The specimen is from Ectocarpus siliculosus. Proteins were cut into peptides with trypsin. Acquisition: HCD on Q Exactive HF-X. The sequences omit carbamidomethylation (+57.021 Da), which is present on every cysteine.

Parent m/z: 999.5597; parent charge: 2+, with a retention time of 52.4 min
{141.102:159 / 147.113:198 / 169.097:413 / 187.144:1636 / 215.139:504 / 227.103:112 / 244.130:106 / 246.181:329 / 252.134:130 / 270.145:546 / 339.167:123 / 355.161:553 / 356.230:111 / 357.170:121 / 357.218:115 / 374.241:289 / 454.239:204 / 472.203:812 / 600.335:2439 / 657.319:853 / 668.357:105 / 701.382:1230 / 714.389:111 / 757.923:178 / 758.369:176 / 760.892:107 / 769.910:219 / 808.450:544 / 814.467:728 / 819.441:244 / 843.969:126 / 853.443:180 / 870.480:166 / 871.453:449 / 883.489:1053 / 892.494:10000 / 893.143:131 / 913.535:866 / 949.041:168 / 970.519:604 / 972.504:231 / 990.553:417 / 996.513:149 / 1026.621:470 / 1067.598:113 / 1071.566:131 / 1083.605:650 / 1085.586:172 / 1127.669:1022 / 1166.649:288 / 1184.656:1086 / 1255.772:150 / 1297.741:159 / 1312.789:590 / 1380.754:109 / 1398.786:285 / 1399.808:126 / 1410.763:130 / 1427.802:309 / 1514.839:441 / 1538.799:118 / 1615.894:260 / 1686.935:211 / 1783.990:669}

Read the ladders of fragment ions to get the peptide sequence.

The neutral mass calculated from the precursor m/z 999.5597 and charge 2+ is 1997.105 Da.

y fragments, read from the C-terminus, starting with one water and one proton (19.018):
y1 147.113: +128.095 = K
y2 246.181: +99.068 = V
y3 374.241: +128.060 = Q
y5 600.335: +226.094 = a gap (could be E + P, in either order)
y6 701.382: +101.047 = T
y7 814.467: +113.085 = L/I
y8 913.535: +99.068 = V
y9 1026.621: +113.086 = L/I
y10 1127.669: +101.048 = T
y11 1255.772: +128.103 = K
y12 1312.789: +57.017 = G
y13 1427.802: +115.013 = D
y14 1514.839: +87.037 = S
y15 1615.894: +101.055 = T
y16 1686.935: +71.041 = A
y17 1783.990: +97.055 = P
Last y ion to MH+: 214.12 = a gap (could be L/I + T, in either order)

b ions in order from the N-terminus, measured from a proton (1.007):
b2 215.139: +214.132 = a gap (could be L/I + T, in either order)
b? 871.453: +656.314 = a gap (residues unknown)
b? 972.504: +101.051 = T
b? 1085.586: +113.082 = L/I
b? 1184.656: +99.070 = V
b? 1297.741: +113.085 = L/I
b? 1398.786: +101.045 = T

That gives [214.132 Da]PATSDGKTLVLT[226.094 Da]QVK; these steps do not settle the rest. Read L as L or I.

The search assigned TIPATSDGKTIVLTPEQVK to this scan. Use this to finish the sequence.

214.132 Da is TI, whose residues add up to 214.132.
226.094 Da is PE, whose residues add up to 226.095.
Calculated mass 1997.104 Da; observed 1997.105 Da.

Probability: 99%
Peak assignments:
  141.102 internal PA-CO
  147.113 y1+
  169.097 internal PA
  187.144 a2+
  215.139 b2+
  227.103 internal PE
  246.181 y2+
  252.134 internal PAT-H2O
  270.145 internal PAT
  355.161 internal PEQ
  356.230 y3-H2O+
  357.218 y3-NH3+
  374.241 y3+
  472.203 internal PATSD
  600.335 y5+
  701.382 y6+
  757.923 y14++
  808.450 y15++
  814.467 y7+
  843.969 y16++
  853.443 b9-H2O+
  871.453 b9+
  883.489 y17-H2O++
  892.494 y17++
  913.535 y8+
  949.041 y18++
  972.504 b10+
  990.553 prec-H2O++
  1026.621 y9+
  1085.586 b11+
  1127.669 y10+
  1166.649 b12-H2O+
  1184.656 b12+
  1255.772 y11+
  1297.741 b13+
  1312.789 y12+
  1398.786 b14+
  1427.802 y13+
  1514.839 y14+
  1615.894 y15+
  1686.935 y16+
  1783.990 y17+